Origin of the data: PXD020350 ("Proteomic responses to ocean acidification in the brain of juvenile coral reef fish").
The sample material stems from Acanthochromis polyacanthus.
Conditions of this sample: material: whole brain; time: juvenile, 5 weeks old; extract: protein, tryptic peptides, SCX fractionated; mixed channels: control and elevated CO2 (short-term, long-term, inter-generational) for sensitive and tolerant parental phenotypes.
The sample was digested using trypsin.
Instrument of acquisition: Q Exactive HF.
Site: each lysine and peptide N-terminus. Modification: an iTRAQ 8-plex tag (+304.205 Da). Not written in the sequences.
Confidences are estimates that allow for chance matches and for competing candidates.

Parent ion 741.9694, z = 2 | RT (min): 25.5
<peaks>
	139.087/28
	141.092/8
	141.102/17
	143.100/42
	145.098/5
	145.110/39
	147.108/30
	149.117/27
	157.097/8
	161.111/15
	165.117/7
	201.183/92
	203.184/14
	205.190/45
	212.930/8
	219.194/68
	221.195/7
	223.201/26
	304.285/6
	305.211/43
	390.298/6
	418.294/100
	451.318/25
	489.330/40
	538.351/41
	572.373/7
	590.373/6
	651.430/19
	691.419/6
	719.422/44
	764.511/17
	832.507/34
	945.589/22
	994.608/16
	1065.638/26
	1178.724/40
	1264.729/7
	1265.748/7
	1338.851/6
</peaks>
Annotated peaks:
451.318 → y1
538.351 → y2
651.430 → y3
764.511 → y4
994.608 → y6
1065.638 → y7
418.294 → b1
489.330 → b2
590.373 → b3
719.422 → b4
832.507 → b5
945.589 → b6
572.373 → b3-H2O
390.298 → a1
305.211 → intact tag
Matches:
1. LATEIISK (confidence 99%)
Elemental formula: C53[13C]14H119N15[15N]2O19
Calculated mass: 1481.9279 Da
Bonds covered: 7 of 7
Source protein: Acyl-CoA binding domain containing 7 (A0A3Q1FUJ5)
Location: 78-85
Organism: Acanthochromis polyacanthus